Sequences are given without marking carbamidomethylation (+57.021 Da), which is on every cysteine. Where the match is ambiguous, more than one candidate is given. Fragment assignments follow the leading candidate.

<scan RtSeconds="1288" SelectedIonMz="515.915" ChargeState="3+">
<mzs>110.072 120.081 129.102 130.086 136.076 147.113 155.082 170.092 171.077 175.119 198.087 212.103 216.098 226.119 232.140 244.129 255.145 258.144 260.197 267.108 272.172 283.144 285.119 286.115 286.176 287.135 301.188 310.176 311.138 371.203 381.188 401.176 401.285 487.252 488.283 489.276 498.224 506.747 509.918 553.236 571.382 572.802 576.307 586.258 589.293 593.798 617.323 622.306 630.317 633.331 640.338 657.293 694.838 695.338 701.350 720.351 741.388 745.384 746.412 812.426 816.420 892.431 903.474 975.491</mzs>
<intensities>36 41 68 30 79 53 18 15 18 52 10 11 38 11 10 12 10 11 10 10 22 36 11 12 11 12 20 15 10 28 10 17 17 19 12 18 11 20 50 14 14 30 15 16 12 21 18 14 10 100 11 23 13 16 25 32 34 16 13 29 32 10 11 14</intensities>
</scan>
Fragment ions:
| m/z | ion |
|---|---|
| 136.076 | imm(Y) |
| 129.102 | y1-H2O |
| 147.113 | y1 |
| 216.098 | b3 |
| 110.072 | imm(H) |
| 741.388 | y6 |
| 130.086 | y1-NH3 |
| 812.426 | y7 |
| 593.798 | y10++ |
| 622.306 | y11++ |
| 553.236 | b7-H2O |
| 975.491 | y8 |
| 285.119 | b4-H2O |
| 258.144 | y2-NH3 |
| 640.338 | y5 |
| 198.087 | b3-H2O |
Leading candidate: GGTSGPNYATEHVQK
Conf.: almost certain
Chemical formula: C65H100N20O24
Protein: Phospho-2-dehydro-3-deoxyheptonate aldolase (A0A0F7SXN0)

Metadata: The sample derives from Phaffia rhodozyma. Conditions of this sample: strain: CBS 6938; material: cells; time: 12 h culture; extract: K-ε-GG ubiquitin remnant peptide enrichment. The protease used was trypsin. Fragmentation was carried out by HCD, with Q Exactive HF-X as the instrument.